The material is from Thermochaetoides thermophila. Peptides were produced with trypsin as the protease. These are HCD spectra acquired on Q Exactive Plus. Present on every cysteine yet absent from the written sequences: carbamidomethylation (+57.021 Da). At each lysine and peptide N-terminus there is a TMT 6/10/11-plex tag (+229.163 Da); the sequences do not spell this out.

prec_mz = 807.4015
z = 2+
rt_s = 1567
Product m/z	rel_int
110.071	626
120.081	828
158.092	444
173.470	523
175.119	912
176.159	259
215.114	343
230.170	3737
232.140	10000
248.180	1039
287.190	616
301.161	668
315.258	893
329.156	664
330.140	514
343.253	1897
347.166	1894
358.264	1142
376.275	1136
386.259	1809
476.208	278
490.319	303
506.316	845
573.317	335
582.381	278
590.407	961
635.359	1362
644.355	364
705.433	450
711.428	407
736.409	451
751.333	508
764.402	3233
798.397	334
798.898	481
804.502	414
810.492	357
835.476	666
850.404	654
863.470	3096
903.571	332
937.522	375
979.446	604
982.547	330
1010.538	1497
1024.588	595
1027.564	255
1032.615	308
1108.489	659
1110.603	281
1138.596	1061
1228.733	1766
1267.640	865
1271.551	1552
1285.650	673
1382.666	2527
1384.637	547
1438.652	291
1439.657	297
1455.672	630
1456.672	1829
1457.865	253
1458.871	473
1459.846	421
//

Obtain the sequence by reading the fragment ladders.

Converting the precursor at m/z 807.4015 (2+) to neutral mass gives 1612.788 Da.

The y-ion series, read from the C-terminus, with a start of 19.018 (water plus a proton):
y1 175.119: +156.101 = R
y2 232.140: +57.021 = G
y3 347.166: +115.026 = a gap consistent with D
y4 476.208: +129.042 = E
y6 751.333: +275.125 = a gap that could be F + Q
y7 850.404: +99.071 = V
y8 979.446: +129.042 = E
y9 1108.489: +129.043 = E
y10 1271.551: +163.062 = Y
The gap from the last y ion to the whole peptide (MH+) is 342.24, which corresponds to L/I with the terminal +229.16

b ions read from the N-terminal end; the starting point is a proton (1.007):
b1 343.253: +342.246 = L/I with the terminal +229.16
b2 506.316: +163.063 = Y
b3 635.359: +129.043 = E
b4 764.402: +129.043 = E
b5 863.470: +99.068 = V
b6 1010.538: +147.068 = F
b7 1138.596: +128.058 = Q
b8 1267.640: +129.044 = E
b9 1382.666: +115.026 = a gap consistent with D
Step from the last b ion to MH+ less water: 213.12 = a gap that could be G + R, or N + V

These steps get as far as LYEEVFQE[gap 115.026]GR, leaving the gaps open. L = Leu or Ile.

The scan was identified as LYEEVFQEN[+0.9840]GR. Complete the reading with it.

Gap 115.026 -> N[+0.9840] (115.027)
Calculated mass 1612.794 Da; observed 1612.788 Da.

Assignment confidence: 99%
Matched peaks: 175.12: y1, 232.14: y2, 347.17: y3, 476.21: y4, 751.33: y6, 850.40: y7, 979.45: y8, 1108.49: y9, 1271.55: y10, 343.25: b1, 506.32: b2, 635.36: b3, 764.40: b4, 863.47: b5, 1010.54: b6, 1138.60: b7, 1267.64: b8, 1382.67: b9, 158.09: y1-NH3, 215.11: y2-NH3, 329.16: y3-H2O, 330.14: y3-NH3, 315.26: a1, 736.41: a4, 835.48: a5, 982.55: a6, 1110.60: a7, 798.40: precursor-H2O^2, 120.08: Imm-F, 230.17: whole tag, 798.90: precursor-H2O^2 13C